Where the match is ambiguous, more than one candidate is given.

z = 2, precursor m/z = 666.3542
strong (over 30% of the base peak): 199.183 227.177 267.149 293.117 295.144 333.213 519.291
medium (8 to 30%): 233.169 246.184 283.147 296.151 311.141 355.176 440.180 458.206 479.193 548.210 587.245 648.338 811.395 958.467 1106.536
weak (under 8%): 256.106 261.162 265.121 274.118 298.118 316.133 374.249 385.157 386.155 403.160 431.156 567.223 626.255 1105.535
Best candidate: LIFFYEWSVK
Probability correct: 99%
Molecular formula: C69H94N12O15
Calculated mass: 1330.6962 Da
Precursor error: -1.7 ppm
Matched intensity: 76%
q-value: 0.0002
Source protein: Activator of 90 kDa heat shock protein ATPase homolog 1 (AHSA1, O95433)
Species: Homo sapiens
Measured neutral mass: 1330.694 Da
Residues the ladder does not order: V9-K10
What each peak is: 199.183 (a2), 295.144 (internal FF), 267.149 (internal FF-CO), 227.177 (b2), 519.291 (y4), 333.213 (y3), 811.395 (y6), 440.180 (internal FYE), 458.206 (internal FFY), 246.184 (y2), 311.141 (internal FY), 648.338 (y5), 958.467 (y7), 479.193 (internal YEW), 261.162 (internal IF), 256.106 (internal WS-H2O), 374.249 (b3), 1105.535 (y8), 403.160 (internal EWS), 274.118 (internal WS)

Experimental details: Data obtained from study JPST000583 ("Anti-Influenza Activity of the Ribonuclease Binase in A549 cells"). The sample was sourced from Homo sapiens. Experimental condition: strain: A549 cell line; material: cells. Proteins were cut into peptides with trypsin. Which instrument? maXis.